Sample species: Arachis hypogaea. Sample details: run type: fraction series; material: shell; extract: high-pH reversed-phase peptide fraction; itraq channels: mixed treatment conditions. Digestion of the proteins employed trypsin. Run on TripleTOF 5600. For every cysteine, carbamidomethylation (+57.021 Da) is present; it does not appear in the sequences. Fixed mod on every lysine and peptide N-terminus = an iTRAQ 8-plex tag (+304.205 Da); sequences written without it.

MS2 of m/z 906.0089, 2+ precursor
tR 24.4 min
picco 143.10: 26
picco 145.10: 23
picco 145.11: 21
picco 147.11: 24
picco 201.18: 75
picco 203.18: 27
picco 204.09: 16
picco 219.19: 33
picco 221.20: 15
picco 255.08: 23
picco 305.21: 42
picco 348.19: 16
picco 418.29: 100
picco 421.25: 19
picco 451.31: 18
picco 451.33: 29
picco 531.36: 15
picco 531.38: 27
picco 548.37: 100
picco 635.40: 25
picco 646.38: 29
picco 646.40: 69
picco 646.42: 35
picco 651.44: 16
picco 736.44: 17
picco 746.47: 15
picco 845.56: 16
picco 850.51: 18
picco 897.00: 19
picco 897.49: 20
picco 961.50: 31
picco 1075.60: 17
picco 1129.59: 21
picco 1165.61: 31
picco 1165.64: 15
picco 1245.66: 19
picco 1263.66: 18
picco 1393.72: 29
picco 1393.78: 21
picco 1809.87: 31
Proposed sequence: IIDWENTSPK
P(correct): 0.99
Modified residues: only the fixed ones; Chemical formula: C68[13C]14H131N19[15N]2O24; Calculated monoisotopic mass: 1810.0086 Da; Precursor error: -3.0 ppm; Bonds covered: 7 of 9; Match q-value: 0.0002; Neutral mass: 1810.003 Da
Peak annotations:
305.21: tag ion
418.29: b1
451.33: y1
531.38: b2
548.37: y2
635.40: y3
646.40: b3
736.44: y4
897.00: parent-H2O++
897.49: parent-NH3++
961.50: y6-H2O
1165.61: y7
1245.66: b8-H2O
1263.66: b8
1393.72: y9